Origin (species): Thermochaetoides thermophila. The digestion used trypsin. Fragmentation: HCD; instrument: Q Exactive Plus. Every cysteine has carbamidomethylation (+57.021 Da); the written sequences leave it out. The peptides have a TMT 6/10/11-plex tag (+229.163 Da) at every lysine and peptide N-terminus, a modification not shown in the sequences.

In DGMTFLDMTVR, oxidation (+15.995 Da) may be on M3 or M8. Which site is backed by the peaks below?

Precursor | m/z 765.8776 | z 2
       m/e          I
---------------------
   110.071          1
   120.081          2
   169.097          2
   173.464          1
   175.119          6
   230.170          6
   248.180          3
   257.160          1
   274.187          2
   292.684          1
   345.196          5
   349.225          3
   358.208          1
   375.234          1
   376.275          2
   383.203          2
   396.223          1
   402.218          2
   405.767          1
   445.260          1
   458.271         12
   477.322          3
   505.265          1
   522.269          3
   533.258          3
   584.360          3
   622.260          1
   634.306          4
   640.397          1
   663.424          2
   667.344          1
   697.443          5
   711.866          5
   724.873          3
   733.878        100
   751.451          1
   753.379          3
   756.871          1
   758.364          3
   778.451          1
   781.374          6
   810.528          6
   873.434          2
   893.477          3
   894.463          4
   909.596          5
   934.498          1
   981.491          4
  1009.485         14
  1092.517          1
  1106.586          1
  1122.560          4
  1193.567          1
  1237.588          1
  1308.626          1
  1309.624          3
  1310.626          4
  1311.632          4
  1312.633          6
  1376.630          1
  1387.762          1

Checked against b5 at 781.374, b6 at 894.463 and b7 at 1009.485: M8 fits, no fit for M3. It is on M8, making the peptide DGMTFLDM(+15.99)TVR.

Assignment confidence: 99%
Peak labels:
120.08	imm. F
175.12	y1
230.17	cleaved tag
257.16	y2-NH3
274.19	y2
345.20	b1
358.21	y3-NH3
375.23	y3
402.22	b2
458.27	y4-CH4SO
505.27	a3
522.27	y4
533.26	b3
634.31	b4
733.88	precursor-CH4SO^2
753.38	a5
756.87	precursor-H2O^2
781.37	b5
894.46	b6
934.50	y8-CH4SO
981.49	a7
1009.49	b7
1092.52	b8-CH4SO
1122.56	y10-CH4SO
1193.57	b9-CH4SO